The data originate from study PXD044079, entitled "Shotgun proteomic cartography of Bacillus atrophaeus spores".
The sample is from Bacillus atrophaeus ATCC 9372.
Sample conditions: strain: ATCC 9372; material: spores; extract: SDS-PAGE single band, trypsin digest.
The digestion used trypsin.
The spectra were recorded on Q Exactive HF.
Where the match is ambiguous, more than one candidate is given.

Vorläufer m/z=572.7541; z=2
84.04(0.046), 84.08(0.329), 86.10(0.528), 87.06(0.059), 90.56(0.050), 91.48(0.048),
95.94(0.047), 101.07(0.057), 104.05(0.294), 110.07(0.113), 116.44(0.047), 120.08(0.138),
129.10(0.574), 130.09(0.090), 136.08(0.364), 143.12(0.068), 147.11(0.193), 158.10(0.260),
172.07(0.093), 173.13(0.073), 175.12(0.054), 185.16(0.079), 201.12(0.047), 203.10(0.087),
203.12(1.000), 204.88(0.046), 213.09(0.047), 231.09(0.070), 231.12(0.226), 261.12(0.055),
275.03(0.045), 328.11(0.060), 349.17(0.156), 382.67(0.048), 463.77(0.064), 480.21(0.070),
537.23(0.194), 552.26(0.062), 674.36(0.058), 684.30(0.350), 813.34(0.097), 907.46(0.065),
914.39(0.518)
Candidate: MVTEFGMSDK [99%]
Mods: none; Chemical formula: C48H77N11O17S2; Calculated monoisotopic mass: 1143.4940 Da; Matched intensity: 63%; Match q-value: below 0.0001; Order not shown by the fragments: M1-V2, S8-D9
Identified fragments: 147.11 (y1); 349.17 (y3); 480.21 (y4); 537.23 (y5); 684.30 (y6); 813.34 (y7); 914.39 (y8); 231.12 (b2); 129.10 (y1-H2O); 130.09 (y1-NH3); 203.12 (a2); 173.13 (internal VT-CO); 201.12 (internal VT); 84.04 (imm E-H2O); 84.08 (imm K-NH3); 104.05 (imm M); 120.08 (imm F)